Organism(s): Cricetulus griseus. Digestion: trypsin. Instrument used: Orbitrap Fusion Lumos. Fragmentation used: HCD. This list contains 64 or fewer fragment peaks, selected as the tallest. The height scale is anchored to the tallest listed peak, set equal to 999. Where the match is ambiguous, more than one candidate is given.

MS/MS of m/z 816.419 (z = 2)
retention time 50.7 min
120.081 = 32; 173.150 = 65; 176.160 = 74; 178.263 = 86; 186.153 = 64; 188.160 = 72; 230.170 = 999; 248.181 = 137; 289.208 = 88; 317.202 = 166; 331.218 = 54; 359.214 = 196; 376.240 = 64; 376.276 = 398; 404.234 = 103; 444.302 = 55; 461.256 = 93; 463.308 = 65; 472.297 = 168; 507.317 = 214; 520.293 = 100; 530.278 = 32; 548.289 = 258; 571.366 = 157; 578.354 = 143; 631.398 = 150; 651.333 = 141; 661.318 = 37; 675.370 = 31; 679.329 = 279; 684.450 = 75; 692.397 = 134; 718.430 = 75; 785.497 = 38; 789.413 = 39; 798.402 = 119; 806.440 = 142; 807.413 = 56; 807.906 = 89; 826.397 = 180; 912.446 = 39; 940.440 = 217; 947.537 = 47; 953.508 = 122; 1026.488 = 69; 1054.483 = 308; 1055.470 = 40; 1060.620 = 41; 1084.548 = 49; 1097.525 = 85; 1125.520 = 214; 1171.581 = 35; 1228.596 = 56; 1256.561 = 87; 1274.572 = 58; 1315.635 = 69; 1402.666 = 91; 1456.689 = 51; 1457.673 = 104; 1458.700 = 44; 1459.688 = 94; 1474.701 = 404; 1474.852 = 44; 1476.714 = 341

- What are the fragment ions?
  y1	376.276
y2	507.317
y3	578.354
y4	692.397
y5	806.440
y6	953.508
y7	1084.548
y8	1171.581
y9	1228.596
y10	1315.635
b1	317.202
b2	404.234
b3	461.256
b4	548.289
b5	679.329
b6	826.397
b7	940.440
b8	1054.483
b9	1125.520
b10	1256.561
y4-NH3	675.370
y5-NH3	789.413
b4-H2O	530.278
b5-H2O	661.318
a1	289.208
a2	376.240
a4	520.293
a5	651.333
a6	798.402
a7	912.446
a8	1026.488
a9	1097.525
precursor-H2O(2+)	807.413
precursor-NH3(2+)	807.906
immonium F	120.081
tag ion	230.170

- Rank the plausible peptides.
  [+229.1629]-SSGSMFNNAMK[+229.1629], probability 0.99